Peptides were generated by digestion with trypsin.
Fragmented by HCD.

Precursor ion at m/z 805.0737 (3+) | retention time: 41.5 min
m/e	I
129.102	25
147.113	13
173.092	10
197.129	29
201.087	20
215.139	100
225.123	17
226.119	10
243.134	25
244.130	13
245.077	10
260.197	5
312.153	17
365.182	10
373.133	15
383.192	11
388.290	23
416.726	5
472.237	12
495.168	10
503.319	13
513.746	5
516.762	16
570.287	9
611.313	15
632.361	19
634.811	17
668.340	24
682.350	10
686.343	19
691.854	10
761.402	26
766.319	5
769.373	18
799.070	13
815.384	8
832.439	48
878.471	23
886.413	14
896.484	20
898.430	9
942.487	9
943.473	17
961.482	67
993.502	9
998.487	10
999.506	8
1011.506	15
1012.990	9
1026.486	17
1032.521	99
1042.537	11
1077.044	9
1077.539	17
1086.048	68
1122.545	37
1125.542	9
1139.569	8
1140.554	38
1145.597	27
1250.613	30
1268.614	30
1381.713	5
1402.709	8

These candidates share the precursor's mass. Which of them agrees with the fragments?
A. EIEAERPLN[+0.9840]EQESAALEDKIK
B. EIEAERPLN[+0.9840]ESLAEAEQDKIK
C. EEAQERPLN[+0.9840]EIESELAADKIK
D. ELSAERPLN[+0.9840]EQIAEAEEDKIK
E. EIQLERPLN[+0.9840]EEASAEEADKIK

D
Per candidate, the matched b and y ions number 7 for A, 7 for B, 5 for C, 24 for D and 8 for E.

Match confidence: 98%
Fragment assignments:
* 147.113 = y1
* 260.197 = y2
* 388.290 = y3
* 503.319 = y4
* 632.361 = y5
* 761.402 = y6
* 832.439 = y7
* 416.726 = y7^2+
* 961.482 = y8
* 1032.521 = y9
* 516.762 = y9^2+
* 1145.597 = y10
* 1402.709 = y12
* 942.487 = y16^2+
* 1042.537 = y18^2+
* 1086.048 = y19^2+
* 243.134 = b2
* 686.343 = b6
* 896.484 = b8
* 1011.506 = b9
* 1140.554 = b10
* 1268.614 = b11
* 634.811 = b11^2+
* 1381.713 = b12
* 129.102 = y1-H2O
* 943.473 = y8-H2O
* 472.237 = y8-H2O^2+
* 998.487 = y17-NH3^2+
* 1077.044 = y19-H2O^2+
* 1077.539 = y19-NH3^2+
* 225.123 = b2-H2O
* 312.153 = b3-H2O
* 383.192 = b4-H2O
* 668.340 = b6-H2O
* 878.471 = b8-H2O
* 993.502 = b9-H2O
* 1122.545 = b10-H2O
* 1250.613 = b11-H2O
* 682.350 = b12-H2O^2+
* 1125.542 = b20-NH3^2+
* 215.139 = a2
* 799.070 = p-H2O^3+
* 173.092 = internal AE-CO
* 201.087 = internal AE
* 244.130 = internal DK
* 245.077 = internal N[+0.9840]E
* 373.133 = internal N[+0.9840]EQ